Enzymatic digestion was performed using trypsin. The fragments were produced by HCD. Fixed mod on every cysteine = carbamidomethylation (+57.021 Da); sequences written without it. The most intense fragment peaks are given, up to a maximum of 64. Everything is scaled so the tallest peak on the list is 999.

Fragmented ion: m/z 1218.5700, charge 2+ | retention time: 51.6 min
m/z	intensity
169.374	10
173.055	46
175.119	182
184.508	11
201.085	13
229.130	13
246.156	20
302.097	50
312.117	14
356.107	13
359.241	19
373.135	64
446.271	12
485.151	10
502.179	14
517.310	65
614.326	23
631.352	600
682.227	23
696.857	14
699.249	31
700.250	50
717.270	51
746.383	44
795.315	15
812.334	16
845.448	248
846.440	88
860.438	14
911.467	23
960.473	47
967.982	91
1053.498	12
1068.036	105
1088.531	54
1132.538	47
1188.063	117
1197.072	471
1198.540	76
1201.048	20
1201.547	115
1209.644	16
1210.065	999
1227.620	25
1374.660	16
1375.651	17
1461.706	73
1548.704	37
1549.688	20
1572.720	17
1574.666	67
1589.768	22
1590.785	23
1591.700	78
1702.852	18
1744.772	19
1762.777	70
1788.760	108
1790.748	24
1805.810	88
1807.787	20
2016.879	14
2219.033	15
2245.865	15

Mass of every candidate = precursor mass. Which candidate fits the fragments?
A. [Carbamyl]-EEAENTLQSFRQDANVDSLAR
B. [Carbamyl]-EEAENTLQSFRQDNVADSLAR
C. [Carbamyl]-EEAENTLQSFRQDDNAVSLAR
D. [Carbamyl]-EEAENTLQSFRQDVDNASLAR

Candidate D, [Carbamyl]-EEAENTLQSFRQDVDNASLAR.

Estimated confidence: 0.99
Labelled peaks: b1 (173.055), y1 (175.119), int EA (201.085), y2-NH3 (229.130), y2 (246.156), b2 (302.097), y3 (359.241), b3 (373.135), y4 (446.271), b4 (502.179), y5 (517.310), y6-NH3 (614.326), y6 (631.352), b6-H2O (699.249), b6-NH3 (700.250), b6 (717.270), y7 (746.383), b7-H2O (812.334), y8 (845.448), y15^2 (860.438), y9 (960.473), y17^2 (967.982), y19^2 (1068.036), y10 (1088.531), y20^2 (1132.538), p-NH3^2 (1210.065), y11-NH3 (1227.620), y12-NH3 (1374.660), y13-NH3 (1461.706), b13-NH3 (1574.666), y14-NH3 (1589.768), y14-NH3+i (1590.785), b13 (1591.700), y15-NH3 (1702.852), b15-NH3 (1788.760), b15 (1805.810)